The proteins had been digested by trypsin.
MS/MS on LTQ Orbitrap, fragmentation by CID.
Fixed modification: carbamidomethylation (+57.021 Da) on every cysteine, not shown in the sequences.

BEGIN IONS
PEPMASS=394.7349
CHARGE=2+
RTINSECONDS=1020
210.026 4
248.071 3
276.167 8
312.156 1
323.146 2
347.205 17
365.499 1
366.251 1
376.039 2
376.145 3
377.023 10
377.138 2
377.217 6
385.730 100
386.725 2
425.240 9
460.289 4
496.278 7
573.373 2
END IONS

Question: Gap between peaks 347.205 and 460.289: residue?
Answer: Between the peaks lies a gap of 113.084, matching leucine or isoleucine (L/I), for which the residue mass is 113.084.

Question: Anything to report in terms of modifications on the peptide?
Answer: Nope.

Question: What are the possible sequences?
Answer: QSLLATR
Certainty: 99%

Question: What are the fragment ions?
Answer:
- 276.167: y(2)
- 312.156: b(3)-17
- 347.205: y(3)
- 385.730: precursor-18^2+
- 425.240: b(4)-17
- 460.289: y(4)
- 496.278: b(5)-17
- 573.373: y(5)

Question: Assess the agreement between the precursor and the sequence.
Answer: The expected m/z is 394.7349, making the error +0.1 ppm.

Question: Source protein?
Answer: Pyruvate carboxylase (pycA, A0A0H3JRU9), residues 545 to 551.